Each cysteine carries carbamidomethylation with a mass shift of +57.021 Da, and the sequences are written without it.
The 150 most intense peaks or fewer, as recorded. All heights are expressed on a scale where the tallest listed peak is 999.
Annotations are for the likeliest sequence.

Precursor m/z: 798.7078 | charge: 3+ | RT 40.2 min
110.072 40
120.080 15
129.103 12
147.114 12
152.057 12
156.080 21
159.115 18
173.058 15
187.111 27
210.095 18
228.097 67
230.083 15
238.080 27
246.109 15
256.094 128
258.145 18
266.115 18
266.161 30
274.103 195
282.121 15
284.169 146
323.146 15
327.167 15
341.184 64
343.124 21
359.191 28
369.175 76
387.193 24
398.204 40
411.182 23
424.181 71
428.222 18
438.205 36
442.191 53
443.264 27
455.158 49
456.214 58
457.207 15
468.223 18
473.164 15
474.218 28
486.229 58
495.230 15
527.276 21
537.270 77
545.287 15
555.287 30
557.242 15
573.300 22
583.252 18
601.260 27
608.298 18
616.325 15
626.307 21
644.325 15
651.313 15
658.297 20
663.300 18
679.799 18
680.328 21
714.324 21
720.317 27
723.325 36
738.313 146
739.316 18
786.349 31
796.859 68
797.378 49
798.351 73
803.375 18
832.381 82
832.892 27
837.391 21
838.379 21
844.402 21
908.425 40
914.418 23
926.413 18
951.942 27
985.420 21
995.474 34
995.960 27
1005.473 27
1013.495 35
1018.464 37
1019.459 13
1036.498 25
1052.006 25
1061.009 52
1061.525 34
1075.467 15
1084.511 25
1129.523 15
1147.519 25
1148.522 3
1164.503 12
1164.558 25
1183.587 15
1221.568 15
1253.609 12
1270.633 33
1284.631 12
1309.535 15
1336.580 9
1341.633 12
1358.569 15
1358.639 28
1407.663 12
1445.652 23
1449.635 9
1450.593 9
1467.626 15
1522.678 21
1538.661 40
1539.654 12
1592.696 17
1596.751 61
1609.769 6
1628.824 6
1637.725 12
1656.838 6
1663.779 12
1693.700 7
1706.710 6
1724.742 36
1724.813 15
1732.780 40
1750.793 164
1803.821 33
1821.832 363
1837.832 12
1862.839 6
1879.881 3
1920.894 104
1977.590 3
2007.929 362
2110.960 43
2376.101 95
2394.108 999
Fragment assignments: 147.114 (y1) | 284.169 (y2) | 486.229 (y4) | 601.260 (y5) | 738.313 (y6) | 837.391 (y7) | 908.425 (y8) | 1164.558 (y10) | 651.313 (y11++) | 1445.652 (y13) | 723.325 (y13++) | 1592.696 (y14) | 796.859 (y14++) | 1663.779 (y15) | 832.381 (y15++) | 1750.793 (y16) | 1821.832 (y17) | 1920.894 (y18) | 2007.929 (y19) | 1061.009 (y20++) | 173.058 (b2) | 274.103 (b3) | 387.193 (b4) | 474.218 (b5) | 644.325 (b7) | 1036.498 (b11) | 1358.639 (b14) | 2110.960 (b21) | 129.103 (y1-H2O) | 266.161 (y2-H2O) | 468.223 (y4-H2O) | 583.252 (y5-H2O) | 720.317 (y6-H2O) | 1147.519 (y10-NH3) | 714.324 (y13-H2O++) | 1732.780 (y16-H2O) | 1803.821 (y17-H2O) | 951.942 (y18-H2O++) | 995.474 (y19-H2O++) | 995.960 (y19-NH3++) | 1052.006 (y20-H2O++) | 256.094 (b3-H2O) | 369.175 (b4-H2O) | 456.214 (b5-H2O) | 555.287 (b6-H2O) | 626.307 (b7-H2O) | 1018.464 (b11-H2O) | 1341.633 (b14-NH3) | 246.109 (a3) | 359.191 (a4) | 2394.108 (prec) | 258.145 (SVA internal) | 282.121 (SGH internal) | 323.146 (GHQ internal) | 110.072 (H immonium) | 120.080 (F immonium) | 739.316 (y6 isotope) | 1019.459 (b11-H2O isotope) | 1148.522 (y10-NH3 isotope)
Possible identities:
1. DGTISVASAFSGHQQAVHDSDHK (0.99)
Modifications: none; Elemental formula: C100H152N32O37; Theoretical neutral mass: 2393.0996 Da; Error: +0.8 ppm; Bonds covered: 20 of 22; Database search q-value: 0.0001; From protein: Guanosine deaminase (GSDA, Q94BU8); Location: 10-32; Protein's organism: Arabidopsis thaliana; Order taken from the database: D1-G2, S20-D21

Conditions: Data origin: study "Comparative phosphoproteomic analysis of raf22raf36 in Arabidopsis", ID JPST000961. Source organism: Arabidopsis thaliana. The digestion used trypsin. Mass spectrometer used: TripleTOF 5600.